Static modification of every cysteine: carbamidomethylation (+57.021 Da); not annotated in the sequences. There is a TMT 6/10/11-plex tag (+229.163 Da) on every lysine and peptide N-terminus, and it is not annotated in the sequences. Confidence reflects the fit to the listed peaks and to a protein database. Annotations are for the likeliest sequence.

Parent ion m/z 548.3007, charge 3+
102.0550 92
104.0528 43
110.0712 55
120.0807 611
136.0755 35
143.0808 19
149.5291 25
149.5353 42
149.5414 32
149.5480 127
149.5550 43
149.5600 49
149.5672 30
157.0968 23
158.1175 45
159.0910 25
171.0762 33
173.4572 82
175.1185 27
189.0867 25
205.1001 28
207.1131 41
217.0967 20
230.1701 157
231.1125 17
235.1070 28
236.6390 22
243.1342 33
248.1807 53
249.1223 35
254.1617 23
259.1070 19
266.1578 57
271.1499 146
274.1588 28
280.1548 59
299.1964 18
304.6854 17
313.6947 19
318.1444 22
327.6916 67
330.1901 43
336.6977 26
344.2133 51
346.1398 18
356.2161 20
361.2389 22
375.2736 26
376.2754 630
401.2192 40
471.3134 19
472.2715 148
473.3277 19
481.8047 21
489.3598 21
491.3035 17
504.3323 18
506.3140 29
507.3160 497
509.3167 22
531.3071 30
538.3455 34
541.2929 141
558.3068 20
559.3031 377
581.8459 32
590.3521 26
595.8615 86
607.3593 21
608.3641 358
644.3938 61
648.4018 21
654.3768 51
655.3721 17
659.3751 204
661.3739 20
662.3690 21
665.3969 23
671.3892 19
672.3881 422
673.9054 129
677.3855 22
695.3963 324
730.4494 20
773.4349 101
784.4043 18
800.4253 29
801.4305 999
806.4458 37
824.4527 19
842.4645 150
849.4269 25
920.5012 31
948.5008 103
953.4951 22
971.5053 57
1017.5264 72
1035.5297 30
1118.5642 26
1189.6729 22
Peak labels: 376.2754 [y1] | 507.3160 [y2] | 254.1617 [y2 2+] | 608.3641 [y3] | 304.6854 [y3 2+] | 695.3963 [y4] | 842.4645 [y5] | 971.5053 [y6] | 344.2133 [b1] | 472.2715 [b2] | 559.3031 [b3] | 672.3881 [b4] | 801.4305 [b5] | 948.5008 [b6] | 1035.5297 [b7] | 590.3521 [y3-H2O] | 677.3855 [y4-H2O] | 824.4527 [y5-H2O] | 953.4951 [y6-H2O] | 541.2929 [b3-H2O] | 654.3768 [b4-H2O] | 784.4043 [b5-NH3] | 1017.5264 [b7-H2O] | 1118.5642 [b8-H2O] | 531.3071 [a3] | 644.3938 [a4] | 773.4349 [a5] | 920.5012 [a6] | 171.0762 [int ST-H2O] | 189.0867 [int ST] | 207.1131 [int FS-CO] | 217.0967 [int FS-H2O] | 235.1070 [int FS] | 243.1342 [int LE] | 102.0550 [imm. E] | 104.0528 [imm. M] | 120.0807 [imm. F] | 230.1701 [whole tag]
Leading candidate: NQSLEFSTMK
Confidence in the match: 99%
Calculated mass: 1641.8802 Da
Bond coverage: 9 of 9
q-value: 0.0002
Protein: A-kinase anchor protein 4 (AKAP4, Q5JQC9)
Protein positions: 462-471
Neutral mass: 1641.880 Da
Stretches of unproven order: none

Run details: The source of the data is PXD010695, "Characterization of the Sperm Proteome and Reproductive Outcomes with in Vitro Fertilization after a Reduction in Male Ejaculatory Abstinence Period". Sample species: Homo sapiens. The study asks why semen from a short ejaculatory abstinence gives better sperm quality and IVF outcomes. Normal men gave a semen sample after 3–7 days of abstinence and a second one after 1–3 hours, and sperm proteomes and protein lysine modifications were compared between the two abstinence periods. Conditions of this sample: material: sperm from semen; clinical group: normal. Protease for the digest: trypsin. Measured on Orbitrap Fusion (HCD).